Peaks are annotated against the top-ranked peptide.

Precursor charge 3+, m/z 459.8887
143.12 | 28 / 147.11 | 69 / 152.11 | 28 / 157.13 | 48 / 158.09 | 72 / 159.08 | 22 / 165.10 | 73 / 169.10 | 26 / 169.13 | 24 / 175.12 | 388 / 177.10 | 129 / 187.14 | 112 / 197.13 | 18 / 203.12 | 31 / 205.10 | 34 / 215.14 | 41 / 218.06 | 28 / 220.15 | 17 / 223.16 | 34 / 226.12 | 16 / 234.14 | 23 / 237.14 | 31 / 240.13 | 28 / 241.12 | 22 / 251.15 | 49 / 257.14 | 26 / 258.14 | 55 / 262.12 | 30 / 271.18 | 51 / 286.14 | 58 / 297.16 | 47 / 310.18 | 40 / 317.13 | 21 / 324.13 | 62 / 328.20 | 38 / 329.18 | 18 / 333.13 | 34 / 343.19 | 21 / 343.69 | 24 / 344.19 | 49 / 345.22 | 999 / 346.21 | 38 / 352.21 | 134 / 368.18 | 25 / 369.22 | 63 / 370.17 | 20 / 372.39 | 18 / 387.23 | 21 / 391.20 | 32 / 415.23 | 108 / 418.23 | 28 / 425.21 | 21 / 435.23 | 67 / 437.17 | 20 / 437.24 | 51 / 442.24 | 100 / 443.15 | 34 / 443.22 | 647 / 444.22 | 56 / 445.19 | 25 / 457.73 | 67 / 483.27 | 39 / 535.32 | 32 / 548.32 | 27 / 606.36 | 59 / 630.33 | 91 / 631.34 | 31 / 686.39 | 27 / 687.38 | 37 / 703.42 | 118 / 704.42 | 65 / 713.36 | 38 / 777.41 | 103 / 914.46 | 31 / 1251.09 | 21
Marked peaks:
| m/z | ion |
|---|---|
| 158.09 | y1-NH3 |
| 175.12 | y1 |
| 369.22 | y3 |
| 457.73 | y7^2 |
| 483.27 | y4 |
| 630.33 | y5 |
| 777.41 | y6 |
| 914.46 | y7 |
Peptide: FC[Carbamidomethyl]GVHFFNPPR
Estimated probability: 98%
Runners-up: none
Bonds covered: 6 of 10 | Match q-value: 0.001 | Measured neutral mass: 1376.644 Da | Order not shown by the fragments: F1-V4

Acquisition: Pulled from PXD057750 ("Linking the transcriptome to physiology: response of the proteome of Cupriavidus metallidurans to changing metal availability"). In terms of species, the sample is from Cupriavidus metallidurans CH34. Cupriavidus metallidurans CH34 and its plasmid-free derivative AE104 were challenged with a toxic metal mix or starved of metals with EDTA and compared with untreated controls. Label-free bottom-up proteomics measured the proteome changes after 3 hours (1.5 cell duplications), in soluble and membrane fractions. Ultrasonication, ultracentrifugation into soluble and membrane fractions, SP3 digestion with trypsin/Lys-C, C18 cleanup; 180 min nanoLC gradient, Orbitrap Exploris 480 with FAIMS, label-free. The sample: medium: Tris-buffered mineral salt medium with sodium gluconate. Enzymatic digestion was performed using trypsin. The spectra come from Orbitrap Exploris 480, and fragmentation was by HCD.